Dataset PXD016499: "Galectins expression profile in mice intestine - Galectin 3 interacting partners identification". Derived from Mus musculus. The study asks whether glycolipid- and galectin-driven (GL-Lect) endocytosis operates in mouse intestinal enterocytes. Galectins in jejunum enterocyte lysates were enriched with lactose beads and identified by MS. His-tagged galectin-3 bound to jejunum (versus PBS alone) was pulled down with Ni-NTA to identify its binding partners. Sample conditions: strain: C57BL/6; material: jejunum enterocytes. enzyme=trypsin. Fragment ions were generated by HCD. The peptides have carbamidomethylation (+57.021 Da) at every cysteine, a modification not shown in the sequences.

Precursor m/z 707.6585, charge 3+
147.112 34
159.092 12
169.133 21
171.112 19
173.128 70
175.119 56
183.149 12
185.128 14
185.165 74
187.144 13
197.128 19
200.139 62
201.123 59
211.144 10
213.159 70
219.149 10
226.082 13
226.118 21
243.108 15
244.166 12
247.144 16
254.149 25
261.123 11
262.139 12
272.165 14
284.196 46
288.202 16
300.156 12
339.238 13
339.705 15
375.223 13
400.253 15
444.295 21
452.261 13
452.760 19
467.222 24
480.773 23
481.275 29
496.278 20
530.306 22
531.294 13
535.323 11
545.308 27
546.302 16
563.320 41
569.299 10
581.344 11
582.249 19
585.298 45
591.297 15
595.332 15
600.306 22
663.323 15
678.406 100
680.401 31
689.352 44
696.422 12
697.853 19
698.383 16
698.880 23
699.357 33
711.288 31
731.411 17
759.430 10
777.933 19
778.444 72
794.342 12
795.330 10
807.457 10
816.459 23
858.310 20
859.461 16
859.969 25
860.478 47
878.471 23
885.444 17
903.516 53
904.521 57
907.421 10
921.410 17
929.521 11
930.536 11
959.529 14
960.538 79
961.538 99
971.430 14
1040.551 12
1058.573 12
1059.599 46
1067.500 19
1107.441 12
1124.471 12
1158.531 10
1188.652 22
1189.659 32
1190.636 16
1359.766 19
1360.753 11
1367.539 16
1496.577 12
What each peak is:
175.119,y1 +R
467.222,y3 +YE
582.249,y4 +D
711.288,y5 +E
971.430,y7 +LM[Oxidation]
1124.471,y8 +H[Oxidation]
1367.539,y10 +NE
1496.577,y11 +E
213.159,b2 +VL
284.196,b3 +A
1107.441,y8-NH3
185.165,a2
Best hit: VLAVNQENEH[Oxidation]LM[Oxidation]EDYER, strong, 85%
PTMs: oxidation on H10 and oxidation on M12
Share of listed intensity explained: 15%
Source protein: Alpha-actinin-4 (Actn4, P57780)
Organism: Mus musculus
Observed mass: 2119.954 Da
Residues whose order the peaks leave open: V1-L2, V4-Q6, N8-E9, L11-M12, Y15-E16